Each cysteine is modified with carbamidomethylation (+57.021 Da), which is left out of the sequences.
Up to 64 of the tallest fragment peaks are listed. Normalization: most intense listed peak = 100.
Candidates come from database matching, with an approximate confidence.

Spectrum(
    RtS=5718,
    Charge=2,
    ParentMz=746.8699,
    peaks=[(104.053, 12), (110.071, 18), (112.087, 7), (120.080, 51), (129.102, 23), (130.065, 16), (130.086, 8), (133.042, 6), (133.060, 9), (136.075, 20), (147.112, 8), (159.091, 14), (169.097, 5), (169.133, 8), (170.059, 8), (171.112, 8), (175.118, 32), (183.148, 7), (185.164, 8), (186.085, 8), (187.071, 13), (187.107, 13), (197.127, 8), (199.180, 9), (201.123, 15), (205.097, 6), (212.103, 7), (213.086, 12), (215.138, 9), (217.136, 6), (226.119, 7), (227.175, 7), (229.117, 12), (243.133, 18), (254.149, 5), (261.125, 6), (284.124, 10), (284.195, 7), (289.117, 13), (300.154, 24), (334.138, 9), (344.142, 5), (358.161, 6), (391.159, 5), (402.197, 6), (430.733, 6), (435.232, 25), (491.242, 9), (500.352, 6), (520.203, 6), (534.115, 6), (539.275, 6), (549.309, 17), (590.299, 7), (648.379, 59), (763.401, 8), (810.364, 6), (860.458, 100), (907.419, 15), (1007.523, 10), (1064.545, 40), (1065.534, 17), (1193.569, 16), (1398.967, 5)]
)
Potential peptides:
- ADIEGFPDVGGLFR (prob. 99%)
Calculated mass: 1491.7358 Da
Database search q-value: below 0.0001
Protein match: Rubrerythrin (rbr, A0A0K2GF07)
Position in protein: 35-48
Taxon: Nitrospira moscoviensis
Measured neutral mass: 1491.725 Da
Order not shown by the fragments: A1-D2, G10-F13
Fragment annotation:
112.09: immonium R-NH3
120.08: immonium F
171.11: GL internal
175.12: y(1)
187.07: b(2)
201.12: DI-CO internal
205.10: GF internal
213.09: PD internal
215.14: IE-CO internal
229.12: DI internal
243.13: IE internal
300.15: b(3)
334.14: EGF internal
358.16: DIE internal
430.73: y(8)++
549.31: y(5)
648.38: y(6)
763.40: y(7)
860.46: y(8)
1007.52: y(9)
1064.55: y(10)

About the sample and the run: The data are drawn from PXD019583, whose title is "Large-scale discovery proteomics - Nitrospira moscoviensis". organism=Nitrospira moscoviensis. Experimental condition: run type: fraction series; strain: M-1; genome: NZ_CP011801.1; material: cells; medium: NOB mineral salts medium with nitrite; setting: membrane bioreactor, steady state; extract: soluble protein fraction, high pH reversed-phase fractionated; fraction: high pH fraction 6. The protease used was trypsin. The mass spectrometer used for acquisition was Q Exactive.